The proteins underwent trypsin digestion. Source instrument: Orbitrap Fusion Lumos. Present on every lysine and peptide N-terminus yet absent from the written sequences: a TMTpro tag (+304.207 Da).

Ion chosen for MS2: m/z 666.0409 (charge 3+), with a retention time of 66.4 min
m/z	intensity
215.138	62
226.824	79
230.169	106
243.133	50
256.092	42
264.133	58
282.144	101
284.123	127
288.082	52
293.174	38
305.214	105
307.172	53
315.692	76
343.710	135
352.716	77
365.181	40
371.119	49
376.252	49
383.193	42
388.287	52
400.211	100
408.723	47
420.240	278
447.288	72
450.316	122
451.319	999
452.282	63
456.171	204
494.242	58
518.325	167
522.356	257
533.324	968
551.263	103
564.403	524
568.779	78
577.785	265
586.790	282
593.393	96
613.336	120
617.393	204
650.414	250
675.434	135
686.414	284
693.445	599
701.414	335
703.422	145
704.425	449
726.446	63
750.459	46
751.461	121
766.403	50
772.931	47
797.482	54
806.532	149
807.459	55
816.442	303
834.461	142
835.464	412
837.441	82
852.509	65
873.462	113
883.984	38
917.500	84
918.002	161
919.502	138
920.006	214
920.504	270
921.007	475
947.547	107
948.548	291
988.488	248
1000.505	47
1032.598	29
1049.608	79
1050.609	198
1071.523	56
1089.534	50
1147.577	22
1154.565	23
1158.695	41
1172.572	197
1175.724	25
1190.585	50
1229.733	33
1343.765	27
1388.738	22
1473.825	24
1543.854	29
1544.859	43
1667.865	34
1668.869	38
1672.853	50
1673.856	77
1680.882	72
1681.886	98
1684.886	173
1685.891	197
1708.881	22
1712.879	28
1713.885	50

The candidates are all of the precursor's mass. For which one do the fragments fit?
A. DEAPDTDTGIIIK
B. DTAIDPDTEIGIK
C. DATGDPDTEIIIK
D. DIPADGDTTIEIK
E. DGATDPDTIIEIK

(D)
Matches among the b and y ions: 3 for A, 4 for B, 3 for C, 12 for D and 6 for E.

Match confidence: firm
Assignments:
- 451.319: y1+
- 533.324: b2+
- 693.445: y3+
- 564.403: y2+
- 701.414: b4+
- 816.442: b5+
- 420.240: b1+
- 988.488: b7+
- 456.171: internal-PADGD
- 1172.572: b9-H2O+
- 806.532: y4+
- 675.434: y3-H2O+
- 284.123: internal-PAD
- 873.462: b6+
- 305.214: cleaved tag
- 1071.523: b8-H2O+
- 288.082: internal-DGD
- 1089.534: b8+
- 1190.585: b9+
Probably co-isolated: AAAVSMIPTTTGAAK, charge 3, m/z 666.72; its peaks: b2+ 447.288, b3+ 518.325, y2+ 522.356, y3+ 593.393, b4+ 617.393, y4+ 650.414, b5+ 704.425, y5+ 751.461, b6+ 835.464, y6+ 852.509, b7+ 948.548, y8+ 1050.609